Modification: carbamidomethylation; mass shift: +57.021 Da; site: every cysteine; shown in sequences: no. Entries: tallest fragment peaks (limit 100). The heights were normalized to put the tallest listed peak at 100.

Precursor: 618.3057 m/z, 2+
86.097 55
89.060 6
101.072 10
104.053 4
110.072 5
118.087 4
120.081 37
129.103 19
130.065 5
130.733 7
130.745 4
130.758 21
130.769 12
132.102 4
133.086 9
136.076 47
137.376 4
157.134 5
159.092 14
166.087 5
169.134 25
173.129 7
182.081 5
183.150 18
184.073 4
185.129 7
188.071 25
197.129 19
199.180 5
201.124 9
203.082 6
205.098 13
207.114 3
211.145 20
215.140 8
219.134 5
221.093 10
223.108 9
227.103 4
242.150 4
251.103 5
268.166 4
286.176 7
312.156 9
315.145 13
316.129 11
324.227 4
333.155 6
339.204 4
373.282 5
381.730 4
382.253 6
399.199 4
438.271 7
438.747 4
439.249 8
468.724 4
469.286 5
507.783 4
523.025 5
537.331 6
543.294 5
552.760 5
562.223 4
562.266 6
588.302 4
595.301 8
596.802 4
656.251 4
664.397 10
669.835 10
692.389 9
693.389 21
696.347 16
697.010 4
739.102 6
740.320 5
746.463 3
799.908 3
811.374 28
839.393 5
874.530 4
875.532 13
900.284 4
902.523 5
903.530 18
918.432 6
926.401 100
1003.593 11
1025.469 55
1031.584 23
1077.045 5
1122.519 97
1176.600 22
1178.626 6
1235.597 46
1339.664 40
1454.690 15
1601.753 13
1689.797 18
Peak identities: 205.098 is y1, 595.301 is y4, 696.347 is y5, 811.374 is y6, 926.401 is y7, 1025.469 is y8, 1122.519 is y9, 211.145 is b2, 552.760 is y9-H2O 2+, 183.150 is a2, 312.156 is internal PVD, 86.097 is immonium L/I, 120.081 is immonium F, 159.092 is immonium W
Candidates:
#1 LPVDDTSFRW, probability 0.99
Elemental formula: C57H82N14O17; Precursor mass error: -1.1 ppm; Explained intensity: 38%; Backbone bonds with an ion: 7 of 9; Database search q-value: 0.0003; Source protein: Fatty acid synthase (FASN, P49327); Location: 1415-1424; Observed mass: 1234.597 Da; Order not shown by the fragments: S7-R9

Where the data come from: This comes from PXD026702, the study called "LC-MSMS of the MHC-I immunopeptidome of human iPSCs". Biological source: Homo sapiens. Was there a digestion step? No, the peptides were measured without protease treatment. Measured on Q Exactive HF.